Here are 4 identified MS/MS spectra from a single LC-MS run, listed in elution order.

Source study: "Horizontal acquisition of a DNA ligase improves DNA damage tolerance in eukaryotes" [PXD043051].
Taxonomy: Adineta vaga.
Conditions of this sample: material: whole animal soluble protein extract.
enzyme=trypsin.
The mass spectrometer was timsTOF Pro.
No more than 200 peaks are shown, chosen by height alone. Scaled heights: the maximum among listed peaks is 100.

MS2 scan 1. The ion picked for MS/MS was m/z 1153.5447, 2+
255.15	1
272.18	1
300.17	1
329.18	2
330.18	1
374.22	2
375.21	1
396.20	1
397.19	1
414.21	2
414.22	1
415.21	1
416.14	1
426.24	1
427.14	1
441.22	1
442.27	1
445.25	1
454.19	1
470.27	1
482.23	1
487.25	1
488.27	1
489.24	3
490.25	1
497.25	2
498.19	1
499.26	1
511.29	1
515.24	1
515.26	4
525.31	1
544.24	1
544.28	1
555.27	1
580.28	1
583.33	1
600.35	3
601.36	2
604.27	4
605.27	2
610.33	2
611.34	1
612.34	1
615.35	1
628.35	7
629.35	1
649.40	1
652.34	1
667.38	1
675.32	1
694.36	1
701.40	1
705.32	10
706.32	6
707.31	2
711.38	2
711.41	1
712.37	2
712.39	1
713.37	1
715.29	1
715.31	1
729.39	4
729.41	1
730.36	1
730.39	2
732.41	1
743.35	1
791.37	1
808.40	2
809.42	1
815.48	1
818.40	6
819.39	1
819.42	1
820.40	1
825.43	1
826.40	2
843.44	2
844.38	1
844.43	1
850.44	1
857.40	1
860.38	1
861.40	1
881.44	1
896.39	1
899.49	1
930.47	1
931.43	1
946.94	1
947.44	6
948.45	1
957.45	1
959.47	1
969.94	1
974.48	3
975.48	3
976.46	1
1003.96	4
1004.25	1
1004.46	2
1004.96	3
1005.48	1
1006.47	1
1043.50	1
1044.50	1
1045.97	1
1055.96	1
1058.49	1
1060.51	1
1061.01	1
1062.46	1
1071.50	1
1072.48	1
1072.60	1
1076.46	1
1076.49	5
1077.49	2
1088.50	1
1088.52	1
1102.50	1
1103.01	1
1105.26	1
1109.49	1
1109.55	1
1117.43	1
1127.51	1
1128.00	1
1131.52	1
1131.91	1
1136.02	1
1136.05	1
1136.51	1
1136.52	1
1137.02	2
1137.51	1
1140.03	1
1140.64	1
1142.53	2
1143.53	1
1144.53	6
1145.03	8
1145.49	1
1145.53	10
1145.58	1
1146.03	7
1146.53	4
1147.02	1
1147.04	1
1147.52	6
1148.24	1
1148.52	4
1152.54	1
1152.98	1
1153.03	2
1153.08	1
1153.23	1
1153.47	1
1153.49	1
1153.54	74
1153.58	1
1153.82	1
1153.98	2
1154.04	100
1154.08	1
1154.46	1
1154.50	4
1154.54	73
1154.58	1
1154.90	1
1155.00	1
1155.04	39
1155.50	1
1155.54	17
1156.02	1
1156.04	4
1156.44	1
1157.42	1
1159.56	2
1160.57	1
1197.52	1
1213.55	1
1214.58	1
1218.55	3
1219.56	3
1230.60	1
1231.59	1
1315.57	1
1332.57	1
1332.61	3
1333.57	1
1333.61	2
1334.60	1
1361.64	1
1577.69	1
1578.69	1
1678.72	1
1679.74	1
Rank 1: WLDILMAMNAADEITDEQAR [85%]
Peak assignments: 374.22 is y3; 1076.49 is y9; 1147.52 is y10; 1218.55 is y11; 1332.61 is y12; 1003.96 is y18++; 1060.51 is y19++; 300.17 is b2; 843.44 is b7; 974.48 is b8; 1088.52 is b9; 1159.56 is b10; 1230.60 is b11; 1058.49 is y9-H2O; 1315.57 is y12-NH3; 397.19 is b3-H2O; 825.43 is b7-H2O; 1071.50 is b9-NH3; 1142.53 is b10-NH3; 1213.55 is b11-NH3; 272.18 is a2; 1144.53 is parent-H2O++; 1153.54 is parent++; 975.48 is b8 M+1; 1004.46 is y18++ M+1; 1004.96 is y18++ M+2; 1061.01 is y19++ M+1; 1077.49 is y9 M+1; 1145.03 is parent-H2O++ M+1; 1145.53 is parent-H2O++ M+2; 1146.03 is parent-H2O++ M+3; 1148.52 is y10 M+1; 1160.57 is b10 M+1; 1219.56 is y11 M+1; 1231.59 is b11 M+1; 1333.61 is y12 M+1; 1334.60 is y12 M+2

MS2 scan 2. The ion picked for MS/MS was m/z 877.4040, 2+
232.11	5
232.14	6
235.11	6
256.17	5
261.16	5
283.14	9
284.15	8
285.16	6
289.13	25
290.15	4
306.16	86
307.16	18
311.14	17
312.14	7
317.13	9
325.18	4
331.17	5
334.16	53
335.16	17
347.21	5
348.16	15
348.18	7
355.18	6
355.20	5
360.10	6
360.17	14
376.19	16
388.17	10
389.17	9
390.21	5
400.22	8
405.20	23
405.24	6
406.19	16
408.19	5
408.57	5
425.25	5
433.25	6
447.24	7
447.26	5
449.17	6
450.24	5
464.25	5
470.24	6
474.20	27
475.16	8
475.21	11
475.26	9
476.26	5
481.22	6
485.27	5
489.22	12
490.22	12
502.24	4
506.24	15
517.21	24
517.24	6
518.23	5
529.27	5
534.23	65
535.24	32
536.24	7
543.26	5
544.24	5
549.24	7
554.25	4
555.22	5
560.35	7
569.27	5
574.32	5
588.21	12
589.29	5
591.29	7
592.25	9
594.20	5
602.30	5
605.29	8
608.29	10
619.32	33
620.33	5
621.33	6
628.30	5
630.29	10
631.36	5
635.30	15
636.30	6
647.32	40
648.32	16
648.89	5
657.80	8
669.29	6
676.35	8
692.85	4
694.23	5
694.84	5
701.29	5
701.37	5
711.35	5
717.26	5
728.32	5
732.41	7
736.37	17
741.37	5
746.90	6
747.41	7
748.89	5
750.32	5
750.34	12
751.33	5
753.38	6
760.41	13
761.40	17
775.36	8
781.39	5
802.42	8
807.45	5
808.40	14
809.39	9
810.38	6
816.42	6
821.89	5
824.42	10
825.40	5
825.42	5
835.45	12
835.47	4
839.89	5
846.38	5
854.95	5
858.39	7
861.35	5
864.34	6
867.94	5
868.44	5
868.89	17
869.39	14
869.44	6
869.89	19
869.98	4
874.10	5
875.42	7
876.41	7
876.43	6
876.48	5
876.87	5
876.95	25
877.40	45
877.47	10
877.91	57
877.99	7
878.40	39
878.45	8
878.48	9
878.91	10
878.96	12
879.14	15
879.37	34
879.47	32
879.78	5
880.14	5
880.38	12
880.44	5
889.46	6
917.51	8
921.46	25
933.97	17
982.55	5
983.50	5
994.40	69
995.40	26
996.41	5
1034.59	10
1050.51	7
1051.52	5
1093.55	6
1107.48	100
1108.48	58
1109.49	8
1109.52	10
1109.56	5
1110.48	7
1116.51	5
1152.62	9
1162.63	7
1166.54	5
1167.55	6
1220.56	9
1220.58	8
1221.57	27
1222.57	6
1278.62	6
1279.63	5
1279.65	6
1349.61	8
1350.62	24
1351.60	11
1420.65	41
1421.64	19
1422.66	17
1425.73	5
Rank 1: WFAEIIDEDDFEPK [99%]
Peak assignments: 635.30 is y5; 750.34 is y6; 879.37 is y7; 994.40 is y8; 1107.48 is y9; 554.25 is y9++; 1220.56 is y10; 1349.61 is y11; 1420.65 is y12; 334.16 is b2; 405.20 is b3; 534.23 is b4; 647.32 is b5; 760.41 is b6; 875.42 is b7; 355.20 is y3-H2O; 861.35 is y7-H2O; 775.36 is y13-H2O++; 306.16 is a2; 506.24 is a4; 619.32 is a5; 732.41 is a6; 868.89 is parent-NH3++; 877.40 is parent++; 348.16 is internal FAE; 360.10 is internal DED; 307.16 is a2 M+1; 335.16 is b2 M+1; 535.24 is b4 M+1; 536.24 is b4 M+2; 636.30 is y5 M+1; 648.32 is b5 M+1; 751.33 is y6 M+1; 869.39 is parent-NH3++ M+1; 869.89 is parent-NH3++ M+2; 876.43 is b7 M+1; 877.91 is parent++ M+1; 878.40 is parent++ M+2; 878.91 is parent++ M+3; 995.40 is y8 M+1; 996.41 is y8 M+2; 1108.48 is y9 M+1; 1109.49 is y9 M+2; 1110.48 is y9 M+3; 1421.64 is y12 M+1; 1422.66 is y12 M+2

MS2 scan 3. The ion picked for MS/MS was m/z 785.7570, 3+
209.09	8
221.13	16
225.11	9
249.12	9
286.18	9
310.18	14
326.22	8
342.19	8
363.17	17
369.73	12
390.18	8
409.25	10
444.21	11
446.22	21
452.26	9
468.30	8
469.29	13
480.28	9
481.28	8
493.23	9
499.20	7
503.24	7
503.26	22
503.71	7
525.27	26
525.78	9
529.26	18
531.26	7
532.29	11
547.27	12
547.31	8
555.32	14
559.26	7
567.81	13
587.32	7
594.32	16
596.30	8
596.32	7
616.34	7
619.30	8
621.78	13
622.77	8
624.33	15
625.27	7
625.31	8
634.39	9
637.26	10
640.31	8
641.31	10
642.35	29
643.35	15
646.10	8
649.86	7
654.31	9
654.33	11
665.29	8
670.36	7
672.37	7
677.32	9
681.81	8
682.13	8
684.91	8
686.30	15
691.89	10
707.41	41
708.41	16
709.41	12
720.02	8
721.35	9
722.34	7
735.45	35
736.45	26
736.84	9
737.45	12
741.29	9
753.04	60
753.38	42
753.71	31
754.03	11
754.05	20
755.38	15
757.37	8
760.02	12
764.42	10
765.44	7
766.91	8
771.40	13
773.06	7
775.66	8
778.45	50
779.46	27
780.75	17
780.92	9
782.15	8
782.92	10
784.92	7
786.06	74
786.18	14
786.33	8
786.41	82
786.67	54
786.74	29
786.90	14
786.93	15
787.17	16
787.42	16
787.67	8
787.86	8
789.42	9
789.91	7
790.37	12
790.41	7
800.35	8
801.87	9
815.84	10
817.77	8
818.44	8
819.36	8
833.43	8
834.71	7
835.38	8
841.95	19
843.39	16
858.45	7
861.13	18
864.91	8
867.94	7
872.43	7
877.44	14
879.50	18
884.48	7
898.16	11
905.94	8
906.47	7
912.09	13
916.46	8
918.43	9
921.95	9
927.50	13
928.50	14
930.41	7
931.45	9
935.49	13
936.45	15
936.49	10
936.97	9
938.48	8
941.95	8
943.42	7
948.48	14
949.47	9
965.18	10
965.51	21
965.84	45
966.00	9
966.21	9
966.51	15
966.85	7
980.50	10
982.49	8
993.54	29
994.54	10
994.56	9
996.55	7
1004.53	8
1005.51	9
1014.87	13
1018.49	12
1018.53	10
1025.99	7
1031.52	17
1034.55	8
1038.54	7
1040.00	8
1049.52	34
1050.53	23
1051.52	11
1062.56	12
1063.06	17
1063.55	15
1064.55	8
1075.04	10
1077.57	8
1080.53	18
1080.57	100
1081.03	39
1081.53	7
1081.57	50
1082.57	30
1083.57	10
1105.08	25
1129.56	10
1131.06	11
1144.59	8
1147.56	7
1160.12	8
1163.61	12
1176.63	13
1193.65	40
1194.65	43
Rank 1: TIASSSIFQNIISNTALNAVYK [99%]
Peak assignments: 310.18 is y2; 409.25 is y3; 480.28 is y4; 594.32 is y5; 707.41 is y6; 778.45 is y7; 879.50 is y8; 993.54 is y9; 1080.57 is y10; 1193.65 is y11; 286.18 is b3; 547.27 is b6; 935.49 is b9; 1049.52 is b10; 1062.56 is y10-H2O; 1063.55 is y10-NH3; 1176.63 is y11-NH3; 529.26 is b6-H2O; 642.35 is b7-H2O; 789.42 is b8-H2O; 1031.52 is b10-H2O; 1144.59 is b11-H2O; 390.18 is internal FQN; 503.26 is internal IFQN; 643.35 is b7-H2O M+1; 708.41 is y6 M+1; 790.41 is b8-H2O M+1; 936.49 is b9 M+1; 994.54 is y9 M+1; 1050.53 is b10 M+1; 1064.55 is y10-NH3 M+1; 1081.57 is y10 M+1; 1082.57 is y10 M+2; 1083.57 is y10 M+3; 1194.65 is y11 M+1

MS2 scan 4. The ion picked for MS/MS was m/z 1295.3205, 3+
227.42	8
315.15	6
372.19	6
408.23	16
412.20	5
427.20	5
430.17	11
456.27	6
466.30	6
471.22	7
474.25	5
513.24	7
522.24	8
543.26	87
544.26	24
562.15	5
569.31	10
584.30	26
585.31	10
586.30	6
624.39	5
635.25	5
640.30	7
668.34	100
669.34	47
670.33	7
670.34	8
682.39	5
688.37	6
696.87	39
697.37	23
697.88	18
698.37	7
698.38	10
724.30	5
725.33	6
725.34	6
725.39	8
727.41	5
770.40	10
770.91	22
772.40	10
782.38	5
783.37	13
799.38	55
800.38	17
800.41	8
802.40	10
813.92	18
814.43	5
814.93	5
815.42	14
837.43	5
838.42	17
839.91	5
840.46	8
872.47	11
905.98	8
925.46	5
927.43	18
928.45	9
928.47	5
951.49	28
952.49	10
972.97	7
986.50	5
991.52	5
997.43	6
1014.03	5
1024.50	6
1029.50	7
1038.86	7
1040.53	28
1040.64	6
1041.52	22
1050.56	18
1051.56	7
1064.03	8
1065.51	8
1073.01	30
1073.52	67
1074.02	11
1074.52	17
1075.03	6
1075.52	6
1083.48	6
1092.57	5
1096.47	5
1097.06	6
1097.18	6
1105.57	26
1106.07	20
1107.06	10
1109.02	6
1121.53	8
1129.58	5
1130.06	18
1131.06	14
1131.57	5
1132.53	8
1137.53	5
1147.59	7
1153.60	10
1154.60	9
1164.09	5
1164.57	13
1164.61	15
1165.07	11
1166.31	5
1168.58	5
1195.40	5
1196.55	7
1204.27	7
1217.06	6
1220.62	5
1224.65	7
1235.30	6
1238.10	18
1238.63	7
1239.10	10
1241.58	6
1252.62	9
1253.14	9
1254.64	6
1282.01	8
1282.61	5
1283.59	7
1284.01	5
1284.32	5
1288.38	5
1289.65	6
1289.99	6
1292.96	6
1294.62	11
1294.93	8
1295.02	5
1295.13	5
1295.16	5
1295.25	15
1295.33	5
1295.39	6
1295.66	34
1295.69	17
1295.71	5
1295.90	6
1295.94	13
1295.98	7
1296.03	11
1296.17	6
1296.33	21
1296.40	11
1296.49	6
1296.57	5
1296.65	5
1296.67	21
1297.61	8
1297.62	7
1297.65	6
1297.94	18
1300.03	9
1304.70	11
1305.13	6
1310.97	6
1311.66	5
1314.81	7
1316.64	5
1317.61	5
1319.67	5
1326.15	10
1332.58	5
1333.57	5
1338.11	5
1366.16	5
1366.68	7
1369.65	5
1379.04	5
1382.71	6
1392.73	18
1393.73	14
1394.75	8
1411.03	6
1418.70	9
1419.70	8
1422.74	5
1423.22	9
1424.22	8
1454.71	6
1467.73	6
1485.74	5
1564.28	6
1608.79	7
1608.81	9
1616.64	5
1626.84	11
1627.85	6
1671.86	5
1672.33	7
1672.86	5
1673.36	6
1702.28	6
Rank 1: AWGDLPPTIVNAFYEPSTNAISFPAAILQMPYFNK [99%]
Peak assignments: 408.23 is y3; 668.34 is y5; 799.38 is y6; 927.43 is y7; 1040.53 is y8; 1153.60 is y9; 1224.65 is y10; 1392.73 is y12; 696.87 is y12++; 770.40 is y13++; 1626.84 is y14; 813.92 is y14++; 905.98 is y16++; 1105.57 is y20++; 315.15 is b3; 430.17 is b4; 543.26 is b5; 640.30 is b6; 838.42 is b8; 951.49 is b9; 1050.56 is b10; 1164.61 is b11; 1382.71 is b13; 688.37 is y12-NH3++; 1608.81 is y14-H2O; 1097.06 is y20-NH3++; 1316.64 is y23-NH3++; 1147.59 is b11-NH3; 1289.65 is parent-NH3+++; 1295.33 is parent+++; 466.30 is internal PAAIL; 471.22 is internal PSTNA; 522.24 is internal PYFN; 544.26 is b5 M+1; 669.34 is y5 M+1; 670.34 is y5 M+2; 697.37 is y12++ M+1; 697.88 is y12++ M+2; 698.38 is y12++ M+3; 800.38 is y6 M+1; 814.43 is y14++ M+1; 814.93 is y14++ M+2; 952.49 is b9 M+1; 1106.07 is y20++ M+1; 1154.60 is y9 M+1; 1289.99 is parent-NH3+++ M+1; 1393.73 is y12 M+1; 1394.75 is y12 M+2; 1627.85 is y14 M+1